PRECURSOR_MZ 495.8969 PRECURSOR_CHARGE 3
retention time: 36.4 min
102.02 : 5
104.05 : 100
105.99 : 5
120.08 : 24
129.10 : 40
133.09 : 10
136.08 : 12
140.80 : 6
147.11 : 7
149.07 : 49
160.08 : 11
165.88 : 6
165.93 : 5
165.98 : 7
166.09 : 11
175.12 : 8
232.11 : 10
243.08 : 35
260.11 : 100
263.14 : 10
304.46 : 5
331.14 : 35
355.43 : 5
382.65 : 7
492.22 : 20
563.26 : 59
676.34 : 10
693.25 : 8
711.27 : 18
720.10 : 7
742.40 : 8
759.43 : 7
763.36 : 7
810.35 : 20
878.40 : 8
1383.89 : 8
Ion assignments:
- 260.11: internal AMG
- 104.05: Imm-M
- 563.26: y5
- 492.22: y4
- 711.27: b6
- 676.34: y6
- 693.25: b6-H2O
- 175.12: y1
Top candidate: EHNDTNVLAMGER [90%]
Modified residues: none; Precursor mass error: +0.7 ppm; Explained intensity: 47%; Backbone bonds with an ion: 5 of 12

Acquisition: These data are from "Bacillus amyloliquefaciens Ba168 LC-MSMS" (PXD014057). Sample: Bacillus amyloliquefaciens. Sample conditions: strain: Ba168 (CGMCC 6462); material: culture supernatant proteins; medium: inorganic nitrogen medium (glucose, ammonium sulfate); time: 72 h; extract: ammonium sulfate precipitate, tryptic digest. The digesting enzyme was trypsin. MS used: Q Exactive.